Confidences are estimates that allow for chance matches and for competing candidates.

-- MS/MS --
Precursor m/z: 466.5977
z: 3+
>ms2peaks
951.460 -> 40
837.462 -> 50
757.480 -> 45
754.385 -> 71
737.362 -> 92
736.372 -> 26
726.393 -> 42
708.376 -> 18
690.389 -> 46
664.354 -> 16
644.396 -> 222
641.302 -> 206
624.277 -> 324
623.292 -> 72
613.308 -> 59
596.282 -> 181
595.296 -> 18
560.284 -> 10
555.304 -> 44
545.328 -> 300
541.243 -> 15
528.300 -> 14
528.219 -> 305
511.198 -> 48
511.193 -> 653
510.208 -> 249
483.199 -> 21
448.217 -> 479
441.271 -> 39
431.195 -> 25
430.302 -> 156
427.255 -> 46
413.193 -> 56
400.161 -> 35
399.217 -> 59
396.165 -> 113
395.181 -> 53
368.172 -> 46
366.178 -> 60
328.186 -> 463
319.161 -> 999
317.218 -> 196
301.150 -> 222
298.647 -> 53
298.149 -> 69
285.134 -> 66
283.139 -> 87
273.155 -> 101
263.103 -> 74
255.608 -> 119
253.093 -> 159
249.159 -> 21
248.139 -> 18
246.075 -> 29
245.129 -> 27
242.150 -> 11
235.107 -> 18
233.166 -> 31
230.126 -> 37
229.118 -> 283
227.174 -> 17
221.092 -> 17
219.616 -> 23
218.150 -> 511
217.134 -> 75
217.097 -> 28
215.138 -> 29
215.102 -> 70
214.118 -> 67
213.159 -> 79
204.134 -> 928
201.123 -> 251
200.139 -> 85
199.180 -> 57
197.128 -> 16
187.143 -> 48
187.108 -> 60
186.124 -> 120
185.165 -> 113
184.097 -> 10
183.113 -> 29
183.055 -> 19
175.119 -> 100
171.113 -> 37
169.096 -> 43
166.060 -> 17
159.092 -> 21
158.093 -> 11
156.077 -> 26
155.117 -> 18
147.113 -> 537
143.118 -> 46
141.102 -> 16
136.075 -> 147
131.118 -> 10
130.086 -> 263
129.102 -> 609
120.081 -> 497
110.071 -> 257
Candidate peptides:
  QFHDILVDLVAK	99%
Molecular formula: C65H104N16O18
Calculated mass: 1396.7715 Da
Error: -0.1 ppm
Bond coverage: 9 of 11
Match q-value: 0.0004
Neutral mass: 1396.771 Da
Ion assignments: 110.071 immonium H; 120.081 immonium F; 129.102 y1-H2O; 130.086 y1-NH3; 143.118 int VA-CO; 147.113 y1; 171.113 int VA; 185.165 int LV-CO; 187.108 int VD-CO; 199.180 int IL-CO; 200.139 y2-H2O; 201.123 y2-NH3; 213.159 int LV; 215.102 int VD; 218.150 y2; 227.174 int IL; 229.118 int DI; 248.139 a2; 253.093 int HD; 255.608 b4-H2O++; 285.134 int FH; 317.218 y3; 328.186 int LVD; 366.178 int HDI; 395.181 b3-H2O; 396.165 b3-NH3; 400.161 int FHD; 413.193 b3; 427.255 int VDLV; 430.302 y4; 441.271 int DILV; 510.208 b4-H2O; 511.193 b4-NH3; 528.219 b4; 528.300 y5-NH3; 545.328 y5; 613.308 a5; 623.292 b5-H2O; 624.277 b5-NH3; 641.302 b5; 644.396 y6; 726.393 a6; 736.372 b6-H2O; 737.362 b6-NH3; 754.385 b6; 757.480 y7; 951.460 b8-NH3

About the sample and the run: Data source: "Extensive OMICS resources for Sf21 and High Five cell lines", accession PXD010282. Organisms in this study: Spodoptera frugiperda and Trichoplusia ni. Sample conditions: strain: Sf21; material: cells; extract: tryptic peptides, high pH reversed-phase prefractionated; method: MaxQuant Andromeda peak list, HCD FTMS. Protease: trypsin. Where isotope peaks gave a fragment's charge, it was converted to its singly charged m/z.